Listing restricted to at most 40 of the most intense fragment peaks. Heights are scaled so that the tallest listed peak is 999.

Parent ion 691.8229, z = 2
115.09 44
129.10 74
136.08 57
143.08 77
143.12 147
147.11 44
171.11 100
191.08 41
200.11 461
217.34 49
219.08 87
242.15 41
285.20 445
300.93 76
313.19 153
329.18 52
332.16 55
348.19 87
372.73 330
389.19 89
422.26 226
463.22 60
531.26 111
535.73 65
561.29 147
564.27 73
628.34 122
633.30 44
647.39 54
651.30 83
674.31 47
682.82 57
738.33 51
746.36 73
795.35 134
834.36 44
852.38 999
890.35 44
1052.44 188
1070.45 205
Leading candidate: AAGLW[Dioxidation]GGSSSENSK
Reliability: very likely, 90%
Explained intensity: 73%
Neutral mass: 1381.631 Da
What each peak is:
115.09 44 a2
129.10 74 y1-H2O
136.08 57 n/a
143.08 77 b2
143.12 147 GL-CO internal
147.11 44 y1
171.11 100 GL internal
191.08 41 n/a
200.11 461 b3
217.34 49 n/a
219.08 87 n/a
242.15 41 AGL internal
285.20 445 a4
300.93 76 n/a
313.19 153 b4
329.18 52 n/a
332.16 55 LW[Dioxidation] internal
348.19 87 y3
372.73 330 n/a
389.19 89 GLW[Dioxidation] internal
422.26 226 n/a
463.22 60 n/a
531.26 111 b5
535.73 65 y10^2
561.29 147 n/a
564.27 73 y5
628.34 122 n/a
633.30 44 y6-H2O
647.39 54 n/a
651.30 83 y6
674.31 47 n/a
682.82 57 precursor-H2O^2
738.33 51 y7
746.36 73 n/a
795.35 134 y8
834.36 44 y9-H2O
852.38 999 y9
890.35 44 n/a
1052.44 188 y10-H2O
1070.45 205 y10

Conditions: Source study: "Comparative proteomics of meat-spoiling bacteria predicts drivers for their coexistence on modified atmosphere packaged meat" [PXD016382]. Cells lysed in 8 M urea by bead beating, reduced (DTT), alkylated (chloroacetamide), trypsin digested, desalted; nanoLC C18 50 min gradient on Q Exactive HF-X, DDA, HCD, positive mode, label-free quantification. Conditions of this sample: material: bacterial cells; medium: meat simulation medium; time: exponential growth phase. Protease: trypsin. Instrument and fragmentation method: Q Exactive HF-X, HCD.